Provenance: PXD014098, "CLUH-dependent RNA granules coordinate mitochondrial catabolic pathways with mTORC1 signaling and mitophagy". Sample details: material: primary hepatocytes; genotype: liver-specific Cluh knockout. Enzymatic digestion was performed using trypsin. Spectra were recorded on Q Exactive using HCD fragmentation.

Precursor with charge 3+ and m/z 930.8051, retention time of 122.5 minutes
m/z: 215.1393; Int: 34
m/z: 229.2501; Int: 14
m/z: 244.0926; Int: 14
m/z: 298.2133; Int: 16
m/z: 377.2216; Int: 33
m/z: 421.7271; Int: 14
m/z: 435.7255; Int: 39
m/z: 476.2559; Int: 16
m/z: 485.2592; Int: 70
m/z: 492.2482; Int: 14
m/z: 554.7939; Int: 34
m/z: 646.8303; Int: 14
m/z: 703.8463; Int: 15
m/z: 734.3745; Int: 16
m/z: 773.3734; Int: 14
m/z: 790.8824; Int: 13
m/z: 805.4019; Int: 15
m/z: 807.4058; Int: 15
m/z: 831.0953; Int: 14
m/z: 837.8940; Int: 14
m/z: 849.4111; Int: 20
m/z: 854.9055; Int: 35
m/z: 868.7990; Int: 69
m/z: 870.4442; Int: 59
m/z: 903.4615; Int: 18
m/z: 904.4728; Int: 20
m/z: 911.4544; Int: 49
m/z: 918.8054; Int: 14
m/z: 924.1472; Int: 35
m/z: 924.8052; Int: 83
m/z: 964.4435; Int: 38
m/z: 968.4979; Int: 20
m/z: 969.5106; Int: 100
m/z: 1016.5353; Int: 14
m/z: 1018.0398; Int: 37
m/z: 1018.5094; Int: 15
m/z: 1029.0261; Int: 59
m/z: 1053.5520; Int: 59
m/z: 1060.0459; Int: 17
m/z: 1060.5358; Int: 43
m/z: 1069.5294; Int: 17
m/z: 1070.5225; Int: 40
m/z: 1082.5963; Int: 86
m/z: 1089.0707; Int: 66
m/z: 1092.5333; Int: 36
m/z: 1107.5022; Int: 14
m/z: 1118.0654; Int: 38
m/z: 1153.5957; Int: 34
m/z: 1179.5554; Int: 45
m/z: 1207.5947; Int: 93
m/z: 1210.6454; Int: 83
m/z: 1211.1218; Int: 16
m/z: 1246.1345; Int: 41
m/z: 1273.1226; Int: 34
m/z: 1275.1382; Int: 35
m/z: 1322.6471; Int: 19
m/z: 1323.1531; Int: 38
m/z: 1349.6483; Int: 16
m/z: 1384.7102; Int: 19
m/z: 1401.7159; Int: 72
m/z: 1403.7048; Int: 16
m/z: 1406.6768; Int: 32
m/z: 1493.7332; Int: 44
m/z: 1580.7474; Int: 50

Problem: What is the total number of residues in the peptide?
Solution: It has 26 residues.

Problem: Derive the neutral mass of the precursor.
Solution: Applying (m/z − 1.00728) × 3 yields 2789.393 Da.

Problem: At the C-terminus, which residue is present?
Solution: Lysine, written K.

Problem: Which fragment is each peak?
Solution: [(377.2216, "y3"), (435.7255, "b8++"), (476.2559, "b9-H2O++"), (485.2592, "b9++"), (492.2482, "y4"), (646.8303, "y11++"), (703.8463, "y13++"), (734.3745, "y6"), (790.8824, "y15++"), (849.4111, "y7"), (854.9055, "y16++"), (870.4442, "b8"), (911.4544, "y17++"), (924.8052, "precursor-H2O+++"), (964.4435, "y8"), (969.5106, "b9"), (1029.0261, "b20++"), (1082.5963, "b10"), (1092.5333, "y9"), (1179.5554, "y10"), (1207.5947, "b23++"), (1210.6454, "b11"), (1273.1226, "b24++"), (1322.6471, "b25++"), (1323.1531, "b25++ 13C"), (1349.6483, "y12"), (1384.7102, "b13"), (1406.6768, "y13"), (1493.7332, "y14"), (1580.7474, "y15")]

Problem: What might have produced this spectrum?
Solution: GTGREQQIVIQSSGGLSKDDIEN[Deamidated]MVK
Confidence: 0.99

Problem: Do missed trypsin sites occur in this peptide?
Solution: The missed-cleavage count is 2, with no cut after R4 and K18.